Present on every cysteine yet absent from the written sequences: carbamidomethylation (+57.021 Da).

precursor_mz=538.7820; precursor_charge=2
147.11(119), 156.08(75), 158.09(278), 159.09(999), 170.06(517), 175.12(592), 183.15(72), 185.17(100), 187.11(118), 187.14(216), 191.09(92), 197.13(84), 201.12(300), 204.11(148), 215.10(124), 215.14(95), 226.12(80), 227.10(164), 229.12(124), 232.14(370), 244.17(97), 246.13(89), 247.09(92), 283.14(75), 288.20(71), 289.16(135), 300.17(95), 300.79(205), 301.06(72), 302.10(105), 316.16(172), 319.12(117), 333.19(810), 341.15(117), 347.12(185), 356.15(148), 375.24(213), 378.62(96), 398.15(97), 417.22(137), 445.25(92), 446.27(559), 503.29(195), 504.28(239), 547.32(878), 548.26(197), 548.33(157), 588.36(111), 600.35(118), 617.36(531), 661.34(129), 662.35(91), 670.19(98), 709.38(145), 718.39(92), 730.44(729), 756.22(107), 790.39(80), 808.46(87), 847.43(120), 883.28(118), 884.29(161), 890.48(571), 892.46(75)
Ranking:
1) WCILESIR	almost certain
Intensity explained: 34%; Bonds covered: 7 of 7; Precursor neutral mass: 1075.549 Da; Order not fixed by the main ion series: none
Peak annotations: y_1+ = 175.12; y_2+ = 288.20; y_3+ = 375.24; y_4+ = 504.28; y_5+ = 617.36; y_6+ = 730.44; y_7+ = 890.48; b_2+ = 347.12; y_1-NH3+ = 158.09; a_2+ = 319.12; imm(W) = 159.09

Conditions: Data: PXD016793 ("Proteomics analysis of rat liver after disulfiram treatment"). Sample species: Rattus norvegicus. Protein cleavage by trypsin. Fragmentation by HCD; spectra measured on Q Exactive.